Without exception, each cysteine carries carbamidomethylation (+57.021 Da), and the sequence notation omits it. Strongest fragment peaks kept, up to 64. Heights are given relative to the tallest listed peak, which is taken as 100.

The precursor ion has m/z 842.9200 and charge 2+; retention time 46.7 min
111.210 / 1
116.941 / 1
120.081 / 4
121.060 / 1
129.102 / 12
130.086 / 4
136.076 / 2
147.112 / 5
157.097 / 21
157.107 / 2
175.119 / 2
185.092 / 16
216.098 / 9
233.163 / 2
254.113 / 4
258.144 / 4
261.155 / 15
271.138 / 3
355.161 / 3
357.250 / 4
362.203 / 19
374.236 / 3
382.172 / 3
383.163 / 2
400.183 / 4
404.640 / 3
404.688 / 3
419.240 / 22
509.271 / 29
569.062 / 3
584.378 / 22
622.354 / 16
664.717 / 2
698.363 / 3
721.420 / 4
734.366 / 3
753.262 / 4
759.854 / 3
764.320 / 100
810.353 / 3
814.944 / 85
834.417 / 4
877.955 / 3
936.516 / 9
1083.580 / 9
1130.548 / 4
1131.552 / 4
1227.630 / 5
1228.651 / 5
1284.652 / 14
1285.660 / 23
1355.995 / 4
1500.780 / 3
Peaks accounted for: 509.271 [y4]; 1285.660 [y12 iso1]; 157.097 [a2]; 362.203 [y3]; 622.354 [y5]; 185.092 [b2]; 261.155 [y2]; 1284.652 [y12]; 129.102 [y1-H2O]; 1083.580 [y9]; 936.516 [y8]; 147.112 [y1]; 1227.630 [y11]; 130.086 [y1-NH3]; 400.183 [b4]; 254.113 [b3-H2O]; 120.081 [F immonium]; 721.420 [y6]; 382.172 [b4-H2O]
Sequence: SPSQGGSFSQVIFTNK via the M+1 peak, 90%
Mods: none | Elemental formula: C74H114N20O25 | Share of listed intensity explained: 40% | From protein: Zinc finger protein 397 (ZNF397, Q8NF99) | Position in protein: 236-251 | Measured neutral mass: 1683.825 Da (M+1 peak)

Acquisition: This sample is of Homo sapiens origin. Protease used: trypsin. Fragmentation: HCD.